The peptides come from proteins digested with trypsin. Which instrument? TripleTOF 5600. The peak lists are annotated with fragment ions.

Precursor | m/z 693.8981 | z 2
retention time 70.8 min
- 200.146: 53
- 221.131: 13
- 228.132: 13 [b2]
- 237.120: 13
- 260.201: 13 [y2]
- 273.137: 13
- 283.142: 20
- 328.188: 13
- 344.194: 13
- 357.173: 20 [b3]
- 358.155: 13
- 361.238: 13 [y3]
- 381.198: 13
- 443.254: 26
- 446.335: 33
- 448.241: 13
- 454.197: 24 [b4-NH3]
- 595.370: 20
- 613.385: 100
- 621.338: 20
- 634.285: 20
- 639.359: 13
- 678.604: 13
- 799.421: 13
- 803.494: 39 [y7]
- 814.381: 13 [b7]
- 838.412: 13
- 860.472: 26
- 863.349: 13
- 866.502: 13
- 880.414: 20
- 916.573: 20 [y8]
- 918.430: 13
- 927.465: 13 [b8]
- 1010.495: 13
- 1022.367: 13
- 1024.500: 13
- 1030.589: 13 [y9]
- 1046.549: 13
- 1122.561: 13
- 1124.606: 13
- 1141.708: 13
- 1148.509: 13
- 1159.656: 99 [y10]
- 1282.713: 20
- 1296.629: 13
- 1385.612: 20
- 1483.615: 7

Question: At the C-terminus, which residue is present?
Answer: K, that is, lysine.

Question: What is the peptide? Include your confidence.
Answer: NIENLETLVTLK (very high, 99%)

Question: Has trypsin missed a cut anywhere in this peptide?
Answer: The peptide contains none.

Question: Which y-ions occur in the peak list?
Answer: y2, y3, y7, y8, y9 and y10.

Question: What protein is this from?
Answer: Protein phosphatase 1 regulatory subunit 7 (A0A8C7NP77), residues 136 to 147 (not unique: other genes encoding it, 2).

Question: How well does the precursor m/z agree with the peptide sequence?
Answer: Using the theoretical m/z of 693.8956, one obtains an error of +3.6 ppm.